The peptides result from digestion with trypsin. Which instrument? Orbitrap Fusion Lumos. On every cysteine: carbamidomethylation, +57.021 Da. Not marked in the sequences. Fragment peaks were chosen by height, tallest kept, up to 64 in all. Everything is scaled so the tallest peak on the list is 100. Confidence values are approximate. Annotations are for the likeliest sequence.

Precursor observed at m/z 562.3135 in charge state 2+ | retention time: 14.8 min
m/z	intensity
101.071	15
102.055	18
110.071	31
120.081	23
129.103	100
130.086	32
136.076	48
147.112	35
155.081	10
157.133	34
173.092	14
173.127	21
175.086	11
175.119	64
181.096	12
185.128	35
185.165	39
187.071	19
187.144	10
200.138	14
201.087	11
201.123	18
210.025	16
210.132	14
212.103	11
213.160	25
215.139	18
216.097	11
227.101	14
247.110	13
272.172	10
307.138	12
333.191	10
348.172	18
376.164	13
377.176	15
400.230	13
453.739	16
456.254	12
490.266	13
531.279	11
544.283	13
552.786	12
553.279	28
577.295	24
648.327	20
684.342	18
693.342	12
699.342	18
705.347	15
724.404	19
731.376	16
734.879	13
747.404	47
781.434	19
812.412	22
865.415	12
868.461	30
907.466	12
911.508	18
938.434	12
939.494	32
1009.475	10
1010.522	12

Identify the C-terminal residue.
Arginine (R)

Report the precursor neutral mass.
1122.612 Da. Working: subtract the proton mass 1.00728 from the m/z, then multiply by 2.

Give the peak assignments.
{"y1": 175.119, "y3": 400.230, "y7": 781.434, "y8": 868.461, "y9": 939.494, "y10": 1010.522, "b2": 185.128, "b8": 724.404, "a2": 157.133, "Imm-Q": 101.071}

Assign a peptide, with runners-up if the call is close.
1. LAASGPNLPQR, 0.99